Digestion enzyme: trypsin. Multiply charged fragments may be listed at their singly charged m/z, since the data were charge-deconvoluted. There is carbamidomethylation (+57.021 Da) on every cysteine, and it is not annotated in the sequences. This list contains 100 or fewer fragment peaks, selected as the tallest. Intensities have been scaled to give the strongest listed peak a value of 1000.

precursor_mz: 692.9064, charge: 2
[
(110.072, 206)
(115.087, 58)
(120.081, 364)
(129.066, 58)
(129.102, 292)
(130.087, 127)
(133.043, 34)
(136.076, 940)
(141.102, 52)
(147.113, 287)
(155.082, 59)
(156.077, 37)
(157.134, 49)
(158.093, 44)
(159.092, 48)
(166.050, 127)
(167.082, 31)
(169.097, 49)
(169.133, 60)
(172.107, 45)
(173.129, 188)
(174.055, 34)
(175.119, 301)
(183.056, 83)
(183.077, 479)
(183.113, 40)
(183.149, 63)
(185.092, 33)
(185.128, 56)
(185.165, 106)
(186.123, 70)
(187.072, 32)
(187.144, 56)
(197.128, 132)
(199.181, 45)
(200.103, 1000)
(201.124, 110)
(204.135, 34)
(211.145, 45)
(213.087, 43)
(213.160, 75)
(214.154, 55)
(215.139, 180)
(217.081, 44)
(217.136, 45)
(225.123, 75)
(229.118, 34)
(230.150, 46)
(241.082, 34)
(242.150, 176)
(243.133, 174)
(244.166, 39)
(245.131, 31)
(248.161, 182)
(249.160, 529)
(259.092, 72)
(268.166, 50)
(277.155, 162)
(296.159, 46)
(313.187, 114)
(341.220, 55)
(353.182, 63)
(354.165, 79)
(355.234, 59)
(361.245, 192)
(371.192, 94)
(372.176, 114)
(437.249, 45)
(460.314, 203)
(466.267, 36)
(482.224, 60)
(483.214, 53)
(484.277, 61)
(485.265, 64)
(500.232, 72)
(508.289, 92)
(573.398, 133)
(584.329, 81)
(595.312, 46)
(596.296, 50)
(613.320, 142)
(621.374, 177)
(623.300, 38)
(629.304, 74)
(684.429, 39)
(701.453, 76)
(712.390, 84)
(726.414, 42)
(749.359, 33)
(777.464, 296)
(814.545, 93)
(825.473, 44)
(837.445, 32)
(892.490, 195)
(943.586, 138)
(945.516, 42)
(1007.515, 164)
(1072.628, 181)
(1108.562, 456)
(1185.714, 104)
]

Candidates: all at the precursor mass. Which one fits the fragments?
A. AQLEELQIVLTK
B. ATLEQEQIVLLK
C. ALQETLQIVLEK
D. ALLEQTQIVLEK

The peptide is AQLEELQIVLTK (A). Match counts for b and y ions: 12 for A, 1 for B, 5 for C and 2 for D.

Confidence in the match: very high
Peak identities:
147.11  y1 +K
248.16  y2 +T
361.25  y3 +L
460.31  y4 +V
573.40  y5 +I
701.45  y6 +Q
814.55  y7 +L
943.59  y8 +E
1072.63  y9 +E
1185.71  y10 +L
200.10  b2 +AQ
313.19  b3 +L
129.10  y1-H2O
130.09  y1-NH3
230.15  y2-H2O
684.43  y6-NH3
183.08  b2-NH3
296.16  b3-NH3
172.11  a2
341.22  internal QIV
353.18  internal QLE-H2O
354.17  internal LEE-H2O
355.23  internal LQI
371.19  internal QLE
372.18  internal LEE
484.28  internal ELQI
485.27  internal LEEL
500.23  internal QLEE